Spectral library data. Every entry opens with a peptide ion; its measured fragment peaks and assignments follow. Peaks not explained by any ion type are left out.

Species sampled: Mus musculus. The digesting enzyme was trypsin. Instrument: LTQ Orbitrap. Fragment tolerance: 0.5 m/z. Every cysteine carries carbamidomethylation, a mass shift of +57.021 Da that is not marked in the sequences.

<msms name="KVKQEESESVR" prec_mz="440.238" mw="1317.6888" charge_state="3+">
<mz>175.14 228.16 361.27 362.27 372.01 467.38 490.25 546.33 577.38 578.42 586.81 595.89 706.40 963.34</mz>
<I>10 8 45 11 12 8 33 42 83 27 11 100 17 11</I>
<assignment>"y1" "b2" "y3" "y3 M+1" "b6 2+" "b4-NH3" "y4" "y9 2+" "y5" "y5 M+1" "y10-H2O 2+" "y10 2+" "y6" "y8"</assignment>
</msms>
How sure: 0.99

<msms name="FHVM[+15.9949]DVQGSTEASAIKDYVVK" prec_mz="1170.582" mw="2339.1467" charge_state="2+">
<mz>751.36 864.32 873.44 1022.60 1028.79 1048.12 1097.51 1161.47 1247.39 1467.83 1694.78</mz>
<I>30 31 37 31 60 100 99 83 47 77 48</I>
<assignment>"y6" "y7" "b7" "y9" "y19 2+" "b19 2+" "b20 2+ or y20 2+" "precursor-H2O 2+" "b11" "y14" "y16"</assignment>
</msms>
How sure: 0.99